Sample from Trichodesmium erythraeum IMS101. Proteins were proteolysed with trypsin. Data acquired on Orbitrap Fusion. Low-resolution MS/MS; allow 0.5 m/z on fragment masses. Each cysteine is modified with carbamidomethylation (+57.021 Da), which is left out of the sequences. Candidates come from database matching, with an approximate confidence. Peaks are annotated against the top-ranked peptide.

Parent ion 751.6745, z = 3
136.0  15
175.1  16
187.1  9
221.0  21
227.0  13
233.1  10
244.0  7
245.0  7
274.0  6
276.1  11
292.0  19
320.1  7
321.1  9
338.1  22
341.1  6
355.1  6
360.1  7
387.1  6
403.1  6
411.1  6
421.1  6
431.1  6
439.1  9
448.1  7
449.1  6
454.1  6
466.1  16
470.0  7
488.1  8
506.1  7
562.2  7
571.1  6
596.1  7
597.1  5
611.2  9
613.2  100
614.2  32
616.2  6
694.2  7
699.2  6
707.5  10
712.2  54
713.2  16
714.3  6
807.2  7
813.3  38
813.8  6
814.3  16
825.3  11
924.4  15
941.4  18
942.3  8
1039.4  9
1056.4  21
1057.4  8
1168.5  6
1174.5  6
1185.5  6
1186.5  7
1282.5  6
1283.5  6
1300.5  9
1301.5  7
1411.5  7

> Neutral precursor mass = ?
The expression (m/z − 1.00728) × 3 evaluates to 2252.002 Da.

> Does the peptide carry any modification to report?
No modifications to list.

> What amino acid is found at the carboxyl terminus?
Arginine, i.e. R.

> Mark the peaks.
{"175.1": "y1", "338.1": "y2", "466.1": "y3", "613.2": "y4", "813.3": "y6", "941.4": "y7", "1056.4": "y8", "1185.5": "y9", "1300.5": "y10", "221.0": "b2", "292.0": "b3", "439.1": "b4", "611.2": "b6", "825.3": "b8", "320.1": "y2-18", "321.1": "y2-17", "448.1": "y3-18", "596.1": "y4-17", "924.4": "y7-17", "1039.4": "y8-17", "1168.5": "y9-17", "1282.5": "y10-18", "1411.5": "y11-17", "274.0": "b3-18", "421.1": "b4-18", "807.2": "b8-18", "411.1": "a4", "712.2": "y5 or b7", "136.0": "imm Y", "614.2": "y4+i", "942.3": "y7+i", "1057.4": "y8+i", "1301.5": "y10+i"}

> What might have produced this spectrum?
YGAFGDTIQDEDQTVFQYR
Confidence: 0.99
Other contenders: none found

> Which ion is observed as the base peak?
For m/z 613.2, the assignment is y4: the last 4 residues (FQYR), charge 1+.

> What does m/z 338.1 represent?
Ion y2 is the peak at m/z 338.1: the last 2 residues (YR), charge 1+.

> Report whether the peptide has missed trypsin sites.
Missed cleavages: none.

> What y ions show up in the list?
y1, y2, y3, y4, y6, y7, y8, y9 and y10.